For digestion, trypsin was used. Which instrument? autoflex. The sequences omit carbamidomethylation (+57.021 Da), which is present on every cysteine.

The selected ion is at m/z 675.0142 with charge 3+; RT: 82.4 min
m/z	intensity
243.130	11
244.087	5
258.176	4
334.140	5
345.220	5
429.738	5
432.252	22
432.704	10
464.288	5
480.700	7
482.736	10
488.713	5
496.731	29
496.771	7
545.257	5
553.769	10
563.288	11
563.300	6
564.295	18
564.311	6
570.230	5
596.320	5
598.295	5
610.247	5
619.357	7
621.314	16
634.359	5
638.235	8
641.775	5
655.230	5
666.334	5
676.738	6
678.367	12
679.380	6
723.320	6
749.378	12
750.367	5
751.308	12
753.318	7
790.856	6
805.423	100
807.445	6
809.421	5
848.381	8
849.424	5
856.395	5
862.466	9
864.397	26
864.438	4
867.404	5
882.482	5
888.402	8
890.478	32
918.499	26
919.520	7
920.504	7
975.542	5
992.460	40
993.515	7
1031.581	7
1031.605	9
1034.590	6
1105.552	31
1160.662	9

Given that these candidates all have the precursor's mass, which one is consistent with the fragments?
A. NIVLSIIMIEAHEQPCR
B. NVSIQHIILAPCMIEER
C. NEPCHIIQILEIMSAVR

Answer: C, NEPCHIIQILEIMSAVR.

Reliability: 99%
Matched peaks: 345.220: y3 +AVR, 432.252: y4 +S, 563.300: y5 +M, 805.423: y7 +EI, 918.499: y8 +L, 1031.581: y9 +I, 890.478: y15²⁺, 244.087: b2 +NE, 638.235: b5 +PCH, 751.308: b6 +I, 864.397: b7 +I, 432.704: b7²⁺, 992.460: b8 +Q, 496.731: b8²⁺, 1105.552: b9 +I, 723.320: a6, 243.130: LE internal, 621.314: PCHII internal